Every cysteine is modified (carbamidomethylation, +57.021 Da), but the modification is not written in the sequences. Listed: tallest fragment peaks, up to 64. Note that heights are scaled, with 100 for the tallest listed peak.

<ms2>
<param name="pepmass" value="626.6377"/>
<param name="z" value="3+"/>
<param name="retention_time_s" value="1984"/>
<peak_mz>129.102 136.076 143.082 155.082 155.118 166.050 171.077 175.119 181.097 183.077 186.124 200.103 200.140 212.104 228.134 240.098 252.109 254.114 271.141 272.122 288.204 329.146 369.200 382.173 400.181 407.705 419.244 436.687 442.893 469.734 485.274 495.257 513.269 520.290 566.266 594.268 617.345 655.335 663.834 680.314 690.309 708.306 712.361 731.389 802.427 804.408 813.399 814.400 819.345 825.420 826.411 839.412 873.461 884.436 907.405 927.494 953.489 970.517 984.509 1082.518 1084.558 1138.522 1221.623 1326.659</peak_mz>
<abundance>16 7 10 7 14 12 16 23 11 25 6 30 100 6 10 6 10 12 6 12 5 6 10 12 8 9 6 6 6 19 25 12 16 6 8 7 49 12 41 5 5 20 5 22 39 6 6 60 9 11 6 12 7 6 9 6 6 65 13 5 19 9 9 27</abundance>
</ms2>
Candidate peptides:
* AQAEQQHNPAANPTMIR at M+1 (90%)
Chemical formula: C77H125N27O26S
Monoisotopic mass: 1875.9010 Da
Backbone bonds with an ion: 14 of 16
Protein: CCR4-NOT transcription complex subunit 1 (CNOT1, A5YKK6)
Location: 1913-1929
Observed mass: 1876.891 Da (M+1 peak)
Interpreted peaks:
175.119,y1
183.077,b2-NH3
200.103,b2
254.114,b3-NH3
271.141,b3
288.204,y2
329.146,internal QAE
382.173,b4-H2O
400.181,b4
419.244,y3
520.290,y4
617.345,y5
731.389,y6
802.427,y7
839.412,y15^2
873.461,y8
907.405,b8
953.489,y9-NH3
970.517,y9
1084.558,y10
1221.623,y11

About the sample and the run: This sample is of Homo sapiens origin. Sample details: material: colon mucosa biopsy; clinical group: rheumatoid arthritis, gastrointestinal healthy; method: label-free LC-MS/MS, Q Exactive Plus, positive DDA. The digest was prepared with trypsin. Fragmented by HCD.